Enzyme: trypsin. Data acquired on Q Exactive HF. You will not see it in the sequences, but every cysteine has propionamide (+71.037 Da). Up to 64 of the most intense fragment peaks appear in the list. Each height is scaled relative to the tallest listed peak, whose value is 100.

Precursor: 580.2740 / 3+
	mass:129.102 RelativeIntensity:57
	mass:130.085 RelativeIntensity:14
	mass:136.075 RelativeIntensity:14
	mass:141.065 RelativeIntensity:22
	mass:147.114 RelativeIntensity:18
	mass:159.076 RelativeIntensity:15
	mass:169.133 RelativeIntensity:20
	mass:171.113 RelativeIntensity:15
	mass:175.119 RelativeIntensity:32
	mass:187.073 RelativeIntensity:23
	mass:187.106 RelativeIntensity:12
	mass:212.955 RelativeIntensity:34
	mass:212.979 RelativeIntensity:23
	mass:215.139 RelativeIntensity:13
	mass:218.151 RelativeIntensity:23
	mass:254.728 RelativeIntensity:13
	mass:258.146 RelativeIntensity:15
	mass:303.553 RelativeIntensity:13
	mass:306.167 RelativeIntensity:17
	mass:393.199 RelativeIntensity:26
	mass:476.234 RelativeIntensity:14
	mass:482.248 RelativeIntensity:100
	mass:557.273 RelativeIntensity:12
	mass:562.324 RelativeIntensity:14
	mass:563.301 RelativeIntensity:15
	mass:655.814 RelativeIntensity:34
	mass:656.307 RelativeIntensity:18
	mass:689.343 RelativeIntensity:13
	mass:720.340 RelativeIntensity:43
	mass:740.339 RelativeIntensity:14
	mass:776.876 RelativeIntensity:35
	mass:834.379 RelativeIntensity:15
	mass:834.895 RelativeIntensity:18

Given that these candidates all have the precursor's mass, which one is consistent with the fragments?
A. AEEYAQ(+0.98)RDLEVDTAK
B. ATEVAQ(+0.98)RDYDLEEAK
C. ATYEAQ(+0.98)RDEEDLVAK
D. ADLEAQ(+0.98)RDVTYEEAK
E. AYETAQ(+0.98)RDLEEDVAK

Option D. Ion matches (b and y): 3 for A, 4 for B, 3 for C, 10 for D and 3 for E.

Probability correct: 90%
Peak labels:
y1-H2O: 129.102
y1-NH3: 130.085
immonium Y: 136.075
y1: 147.114
a2: 159.076
b2: 187.073
y2: 218.151
b7++: 393.199
y4: 476.234
y11++: 655.814
y12++: 720.340
y6: 740.339
y13++: 776.876
y14++: 834.379